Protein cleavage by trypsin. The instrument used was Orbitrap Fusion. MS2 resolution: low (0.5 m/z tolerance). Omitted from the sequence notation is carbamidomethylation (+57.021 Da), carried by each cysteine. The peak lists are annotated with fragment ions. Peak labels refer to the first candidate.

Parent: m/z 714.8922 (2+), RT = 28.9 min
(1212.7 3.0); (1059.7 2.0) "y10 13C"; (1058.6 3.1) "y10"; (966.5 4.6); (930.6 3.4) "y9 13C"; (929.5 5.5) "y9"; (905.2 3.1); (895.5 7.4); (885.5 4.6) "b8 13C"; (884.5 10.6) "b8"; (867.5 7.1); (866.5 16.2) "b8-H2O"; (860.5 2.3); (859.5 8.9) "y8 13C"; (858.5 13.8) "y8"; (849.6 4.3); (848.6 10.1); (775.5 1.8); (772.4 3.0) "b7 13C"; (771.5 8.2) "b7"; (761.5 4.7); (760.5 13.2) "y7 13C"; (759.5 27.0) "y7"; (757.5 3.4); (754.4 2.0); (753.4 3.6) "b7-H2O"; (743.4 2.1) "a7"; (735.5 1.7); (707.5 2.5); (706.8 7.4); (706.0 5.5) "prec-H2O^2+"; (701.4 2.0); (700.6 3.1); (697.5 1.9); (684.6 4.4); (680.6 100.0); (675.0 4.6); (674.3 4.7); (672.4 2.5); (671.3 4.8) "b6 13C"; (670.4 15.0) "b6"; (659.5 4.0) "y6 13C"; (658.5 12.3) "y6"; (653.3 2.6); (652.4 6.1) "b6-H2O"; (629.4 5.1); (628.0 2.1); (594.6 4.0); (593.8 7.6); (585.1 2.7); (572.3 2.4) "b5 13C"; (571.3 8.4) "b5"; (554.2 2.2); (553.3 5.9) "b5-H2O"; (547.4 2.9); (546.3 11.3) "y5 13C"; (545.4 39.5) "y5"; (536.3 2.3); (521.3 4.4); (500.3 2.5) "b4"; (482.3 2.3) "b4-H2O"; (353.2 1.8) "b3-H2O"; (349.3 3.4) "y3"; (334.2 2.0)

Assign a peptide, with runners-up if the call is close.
{"EIQEAVTIPVMAK": "confident, 99%"}

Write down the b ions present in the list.
b4, b5, b6, b7 and b8.

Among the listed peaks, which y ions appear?
y3, y5, y6, y7, y8, y9 and y10.